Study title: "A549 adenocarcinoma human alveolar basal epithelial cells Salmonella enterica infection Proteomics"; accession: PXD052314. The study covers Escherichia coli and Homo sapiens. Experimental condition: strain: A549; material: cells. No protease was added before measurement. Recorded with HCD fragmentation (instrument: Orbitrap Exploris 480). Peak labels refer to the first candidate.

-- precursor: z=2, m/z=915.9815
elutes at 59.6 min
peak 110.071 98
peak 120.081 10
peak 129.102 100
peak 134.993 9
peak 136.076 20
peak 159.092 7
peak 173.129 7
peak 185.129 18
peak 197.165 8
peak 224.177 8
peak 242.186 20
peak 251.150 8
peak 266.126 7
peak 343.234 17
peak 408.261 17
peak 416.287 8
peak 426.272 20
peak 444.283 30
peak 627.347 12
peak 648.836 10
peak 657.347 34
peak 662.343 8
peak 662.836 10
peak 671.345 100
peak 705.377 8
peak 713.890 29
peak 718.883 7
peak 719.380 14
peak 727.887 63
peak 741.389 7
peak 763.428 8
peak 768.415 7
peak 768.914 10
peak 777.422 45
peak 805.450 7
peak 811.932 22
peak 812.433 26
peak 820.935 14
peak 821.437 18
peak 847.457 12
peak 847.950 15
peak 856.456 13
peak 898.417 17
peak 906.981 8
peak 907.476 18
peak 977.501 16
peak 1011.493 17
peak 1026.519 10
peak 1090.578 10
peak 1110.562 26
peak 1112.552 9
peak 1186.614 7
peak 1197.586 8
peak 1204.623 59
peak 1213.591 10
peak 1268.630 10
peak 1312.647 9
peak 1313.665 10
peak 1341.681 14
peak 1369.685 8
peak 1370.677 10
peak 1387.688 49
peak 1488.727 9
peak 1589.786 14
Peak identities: 627.347 y(6), 741.389 y(7), 1026.519 y(10), 1387.688 y(13), 1488.727 y(14), 1589.786 y(15), 242.186 b(2), 343.234 b(3), 444.283 b(4), 805.450 b(7), 977.501 b(9), 1090.578 b(10), 1204.623 b(11), 1341.681 b(12), 671.345 b(12)++, 727.887 b(13)++, 777.422 b(14)++, 820.935 b(15)++, 856.456 b(16)++, 1369.685 y(13)-H2O, 224.177 b(2)-H2O, 426.272 b(4)-H2O, 1186.614 b(11)-H2O, 662.343 b(12)-H2O++, 662.836 b(12)-NH3++, 718.883 b(13)-H2O++, 719.380 b(13)-NH3++, 768.415 b(14)-H2O++, 768.914 b(14)-NH3++, 811.932 b(15)-H2O++, 847.457 b(16)-H2O++, 847.950 b(16)-NH3++, 416.287 a(4), 906.981 precursor-H2O++, 907.476 precursor-NH3++, 251.150 HL internal, 110.071 immonium H, 136.076 immonium Y, 812.433 b(15)-H2O++ iso1, 821.437 b(15)++ iso1, 1370.677 y(13)-H2O iso1
Suggested sequence: KLTTPTYGDLNHLVSAT - 99%
Mods: none | Elemental formula: C81H131N21O27 | Backbone bonds with an ion: 12 of 16 | Measured neutral mass: 1829.948 Da | Order not shown by the fragments: K1-L2, P5-Y7, G8-D9